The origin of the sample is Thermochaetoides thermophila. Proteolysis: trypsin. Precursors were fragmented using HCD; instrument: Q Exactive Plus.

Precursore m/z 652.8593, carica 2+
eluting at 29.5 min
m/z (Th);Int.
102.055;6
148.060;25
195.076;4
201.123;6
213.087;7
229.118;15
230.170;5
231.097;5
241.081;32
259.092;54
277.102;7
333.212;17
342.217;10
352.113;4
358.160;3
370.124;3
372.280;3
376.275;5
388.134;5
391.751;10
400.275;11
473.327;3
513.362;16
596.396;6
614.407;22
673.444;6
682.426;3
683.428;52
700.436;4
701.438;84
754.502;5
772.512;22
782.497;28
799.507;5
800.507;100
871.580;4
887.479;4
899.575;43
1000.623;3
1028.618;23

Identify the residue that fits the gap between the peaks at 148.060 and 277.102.
Gap 129.042: glutamate (E), residue mass 129.043.

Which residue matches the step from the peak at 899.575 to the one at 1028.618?
The distance between the peaks is 129.043, which fits the residue mass of glutamate (E), 129.043.

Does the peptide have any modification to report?
Reportable modification: yes; a TMT 6/10/11-plex tag on the N-terminus.

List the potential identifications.
(+229.16)-GLLTSVVEEE
Probability: 0.99
Not ruled out: none found

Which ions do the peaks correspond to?
148.060 = y1 +E; 277.102 = y2 +E; 400.275 = b2 +(+229.16)-GL; 513.362 = b3 +L; 614.407 = b4 +T; 701.438 = b5 +S; 800.507 = b6 +V; 899.575 = b7 +V; 1028.618 = b8 +E; 259.092 = y2-18; 388.134 = y3-18; 596.396 = b4-18; 683.428 = b5-18; 782.497 = b6-18; 372.280 = a2; 673.444 = a5; 772.512 = a6; 871.580 = a7; 1000.623 = a8; 201.123 = int VE-28; 229.118 = int VE; 358.160 = int VEE; 102.055 = imm E; 230.170 = intact tag

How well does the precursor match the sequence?
Error -2.6 ppm vs. calculated m/z 652.8610.

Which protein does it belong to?
Putative 60S ribosomal protein (CTHT_0059140, G0SD68, Chaetomium thermophilum), residues 111 to 120.

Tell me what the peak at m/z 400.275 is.
Peak m/z 400.275 -> b2: the first 2 residues (GL), charge 1+.

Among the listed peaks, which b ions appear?
b2, b3, b4, b5, b6, b7 and b8.